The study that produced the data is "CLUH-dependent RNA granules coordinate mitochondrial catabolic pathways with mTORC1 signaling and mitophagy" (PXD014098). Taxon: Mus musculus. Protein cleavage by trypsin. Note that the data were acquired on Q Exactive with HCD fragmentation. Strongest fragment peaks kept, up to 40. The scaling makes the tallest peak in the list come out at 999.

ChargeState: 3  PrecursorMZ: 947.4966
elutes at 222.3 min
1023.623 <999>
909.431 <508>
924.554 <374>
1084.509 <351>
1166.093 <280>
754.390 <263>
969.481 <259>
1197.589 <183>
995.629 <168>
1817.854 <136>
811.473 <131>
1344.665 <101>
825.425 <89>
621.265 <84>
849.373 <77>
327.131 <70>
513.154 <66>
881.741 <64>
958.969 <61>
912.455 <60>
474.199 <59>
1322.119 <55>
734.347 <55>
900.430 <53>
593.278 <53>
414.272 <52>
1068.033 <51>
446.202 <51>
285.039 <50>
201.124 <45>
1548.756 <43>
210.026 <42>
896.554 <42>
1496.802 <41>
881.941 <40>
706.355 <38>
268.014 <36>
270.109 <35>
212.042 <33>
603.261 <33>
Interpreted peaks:
754.39  y6
825.43  y7
912.46  y8
969.48  y9
1084.51  y10
1197.59  y11
1344.67  y12
1548.76  y14
1817.85  y17
909.43  y17++
958.97  y18++
811.47  b7
924.55  b8
1023.62  b9
1496.80  b14
900.43  y17-H2O++
896.55  a8
995.63  a9
270.11  internal PGN[Deamidated]
327.13  internal PGN[Deamidated]G
474.20  internal PGN[Deamidated]GF
621.27  internal PGN[Deamidated]GFF
Best match: AIEREVLLVPGN[Deamidated]GFFIDGSAPTSFFR
Match probability: 85%
Molecular formula: C132H198N32O38
Bonds covered: 11 of 25
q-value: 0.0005
Protein: Kynurenine/alpha-aminoadipate aminotransferase, mitochondrial (Aadat, Q9WVM8)
Location: 374-399
Neutral mass: 2839.468 Da
Order not shown by the fragments: A1-L7, P10-N12, G13-F14, P21-R26